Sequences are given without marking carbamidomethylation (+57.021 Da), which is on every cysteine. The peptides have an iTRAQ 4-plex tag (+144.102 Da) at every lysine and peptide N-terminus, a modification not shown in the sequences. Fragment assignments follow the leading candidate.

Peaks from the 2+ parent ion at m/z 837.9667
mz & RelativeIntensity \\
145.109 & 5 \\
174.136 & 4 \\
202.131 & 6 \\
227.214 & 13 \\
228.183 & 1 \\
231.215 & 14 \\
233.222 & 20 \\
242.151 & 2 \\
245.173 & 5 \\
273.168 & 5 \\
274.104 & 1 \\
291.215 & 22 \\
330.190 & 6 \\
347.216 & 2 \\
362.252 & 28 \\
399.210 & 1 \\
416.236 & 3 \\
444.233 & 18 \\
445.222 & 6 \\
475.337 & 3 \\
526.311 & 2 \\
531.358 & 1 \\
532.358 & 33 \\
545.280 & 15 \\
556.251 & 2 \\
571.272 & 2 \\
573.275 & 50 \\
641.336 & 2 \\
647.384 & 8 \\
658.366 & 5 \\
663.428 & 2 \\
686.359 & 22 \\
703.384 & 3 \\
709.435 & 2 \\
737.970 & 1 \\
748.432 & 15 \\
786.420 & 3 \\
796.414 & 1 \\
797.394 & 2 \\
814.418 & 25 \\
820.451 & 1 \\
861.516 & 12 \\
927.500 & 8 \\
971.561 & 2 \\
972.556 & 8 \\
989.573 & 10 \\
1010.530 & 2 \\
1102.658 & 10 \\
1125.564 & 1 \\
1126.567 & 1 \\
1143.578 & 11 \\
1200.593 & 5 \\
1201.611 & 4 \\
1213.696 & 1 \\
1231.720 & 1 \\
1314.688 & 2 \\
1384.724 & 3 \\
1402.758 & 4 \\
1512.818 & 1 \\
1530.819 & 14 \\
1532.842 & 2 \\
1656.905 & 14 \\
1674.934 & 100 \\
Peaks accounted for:
1674.934	p
573.275	b5
532.358	y4
362.252	y2
814.418	b7
291.215	y1
686.359	b6
444.233	b4
748.432	y6
545.280	a5
861.516	y7
1143.578	b10
989.573	y8
1102.658	y9
647.384	y5
972.556	y8-NH3
927.500	b8
330.190	b3
202.131	b1
658.366	a6
273.168	b2
1200.593	b11
145.109	whole tag
245.173	a2
174.136	a1
1402.758	y12
1384.724	b13
786.420	a7
416.236	a4
475.337	y3
797.394	b7-NH3
971.561	y8-H2O
556.251	b5-NH3
1010.530	b9-H2O
242.151	int(IQ)
274.104	int(TDG)
1126.567	b10-H2O isotope
796.414	b7-H2O
1125.564	b10-H2O
1213.696	y10-H2O
Candidates, best first:
  GAGNEIQLTDGIAK (99%)
Modifications: only the fixed ones
Formula: C66[13C]6H123N19[15N]2O24
Calculated mass: 1673.9192 Da
Error: -0.2 ppm
Intensity explained: 81%
From protein: UTP--glucose-1-phosphate uridylyltransferase (gtaB, A0A1D3FGZ1)
Location: 223-236
Neutral mass: 1673.919 Da

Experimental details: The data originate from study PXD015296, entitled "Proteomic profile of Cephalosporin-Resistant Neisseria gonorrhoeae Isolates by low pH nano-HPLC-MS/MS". The specimen is from Neisseria gonorrhoeae. Cells grown 20 h on GC agar, lysed in urea/SDS with sonication, reduced, alkylated, acetone-precipitated, trypsin-digested, iTRAQ 4plex labelled and pooled; high-pH RP fractionation into 12 fractions; nano-LC C18 on Q Exactive. Sample conditions: material: cells; medium: GC agar; time: 20 h growth; extract: whole-cell lysate, tryptic peptides; itraq channels: reference strain ATCC 49226 (114) and three cephalosporin-resistant clinical isolates (115, 116, 117). The protease here was trypsin. Instrument used: Q Exactive.